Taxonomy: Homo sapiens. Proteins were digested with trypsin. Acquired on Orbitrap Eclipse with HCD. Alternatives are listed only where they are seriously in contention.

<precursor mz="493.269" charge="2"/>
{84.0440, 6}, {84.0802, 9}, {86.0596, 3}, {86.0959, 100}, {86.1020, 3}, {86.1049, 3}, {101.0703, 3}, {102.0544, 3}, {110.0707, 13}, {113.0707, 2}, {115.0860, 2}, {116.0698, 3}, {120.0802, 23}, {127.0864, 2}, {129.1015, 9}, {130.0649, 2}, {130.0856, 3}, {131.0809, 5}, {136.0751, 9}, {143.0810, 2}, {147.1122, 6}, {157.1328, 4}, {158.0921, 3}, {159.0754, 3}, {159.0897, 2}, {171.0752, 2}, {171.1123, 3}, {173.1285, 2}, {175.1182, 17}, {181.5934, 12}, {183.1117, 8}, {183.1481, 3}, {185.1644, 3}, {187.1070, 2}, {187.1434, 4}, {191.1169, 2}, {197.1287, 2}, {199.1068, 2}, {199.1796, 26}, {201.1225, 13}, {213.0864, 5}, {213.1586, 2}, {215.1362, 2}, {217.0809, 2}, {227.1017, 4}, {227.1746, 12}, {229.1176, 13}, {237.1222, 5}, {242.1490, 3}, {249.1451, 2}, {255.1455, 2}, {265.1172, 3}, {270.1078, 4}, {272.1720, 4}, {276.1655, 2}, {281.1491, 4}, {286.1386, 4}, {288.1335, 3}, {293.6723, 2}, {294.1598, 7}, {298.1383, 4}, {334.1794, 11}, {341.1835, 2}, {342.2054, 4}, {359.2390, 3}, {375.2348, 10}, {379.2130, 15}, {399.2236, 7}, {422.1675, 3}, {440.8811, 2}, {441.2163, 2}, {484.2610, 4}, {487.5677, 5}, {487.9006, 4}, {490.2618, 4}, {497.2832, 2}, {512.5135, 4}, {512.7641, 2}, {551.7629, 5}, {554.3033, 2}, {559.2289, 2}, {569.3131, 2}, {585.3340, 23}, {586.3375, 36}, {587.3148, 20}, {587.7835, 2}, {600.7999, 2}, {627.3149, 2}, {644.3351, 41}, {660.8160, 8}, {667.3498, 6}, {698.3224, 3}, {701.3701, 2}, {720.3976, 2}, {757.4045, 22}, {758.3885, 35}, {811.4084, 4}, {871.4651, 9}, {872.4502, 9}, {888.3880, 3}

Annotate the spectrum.
y1 +R = 175.1182, y2 +T = 276.1655, y3 +V = 375.2348, y4 +D = 490.2618, y5 +P = 587.3148, y5 2+ = 294.1598, y6 +G = 644.3351, y7 2+ +I = 379.2130, y8 +D = 872.4502, b2 +LD = 229.1176, b3 +I = 342.2054, b4 +G = 399.2236, b8 = 811.4084, y1-NH3 = 158.0921, y4-NH3 2+ = 237.1222, y6-NH3 = 627.3149, a2 = 201.1225, p-H2O 2+ = 484.2610, GPD internal = 270.1078, DIG internal = 286.1386, immonium L/I = 86.0959

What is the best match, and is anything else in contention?
LDIGPDVTR (confidence 99%)

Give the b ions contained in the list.
b2, b3, b4 and b8.

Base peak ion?
mz=86.0959; ion=immonium L/I; description=the immonium ion of leucine or isoleucine